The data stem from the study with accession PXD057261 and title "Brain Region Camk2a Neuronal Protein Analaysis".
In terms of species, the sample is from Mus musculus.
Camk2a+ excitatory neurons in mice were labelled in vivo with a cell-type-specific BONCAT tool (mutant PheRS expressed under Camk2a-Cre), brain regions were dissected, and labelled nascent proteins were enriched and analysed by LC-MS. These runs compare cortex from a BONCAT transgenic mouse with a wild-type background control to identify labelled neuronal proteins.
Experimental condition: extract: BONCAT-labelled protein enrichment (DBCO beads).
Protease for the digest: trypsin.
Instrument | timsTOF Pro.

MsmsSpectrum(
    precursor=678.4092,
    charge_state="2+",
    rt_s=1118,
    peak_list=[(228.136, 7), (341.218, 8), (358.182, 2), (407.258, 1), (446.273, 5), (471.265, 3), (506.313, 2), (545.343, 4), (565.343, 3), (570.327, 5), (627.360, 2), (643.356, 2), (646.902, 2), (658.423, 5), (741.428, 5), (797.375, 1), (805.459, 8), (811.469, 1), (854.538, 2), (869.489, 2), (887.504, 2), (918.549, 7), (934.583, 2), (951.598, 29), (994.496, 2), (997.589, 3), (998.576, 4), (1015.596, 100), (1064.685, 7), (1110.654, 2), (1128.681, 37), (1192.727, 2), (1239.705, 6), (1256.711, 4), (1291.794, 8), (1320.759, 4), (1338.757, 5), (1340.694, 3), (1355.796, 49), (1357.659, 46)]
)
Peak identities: y4 446.27, y5 +V 545.34, y6 +L 658.42, y7 +M(ox) 805.46, y8 +I 918.55, y9 +P 1015.60, y10 +I 1128.68, b2 +VQ 228.14, b3 +I 341.22, b7 811.47, y9-CH4SO 951.60, y9-NH3 998.58, y10-CH4SO 1064.69, y11-NH3 1239.71, internal PIM(ox) 358.18, internal IPIM(ox) 471.27
Best hit: VQIPIM(ox)LVGNKK (prob. 0.99)
PTMs: oxidation on M6
Molecular formula: C61H110N16O16S
Theoretical neutral mass: 1354.8006 Da
Explained intensity: 60%
Source protein: GTP-binding protein Rheb (Rheb, Q921J2)
Organism: Mus musculus
Precursor neutral mass: 1354.804 Da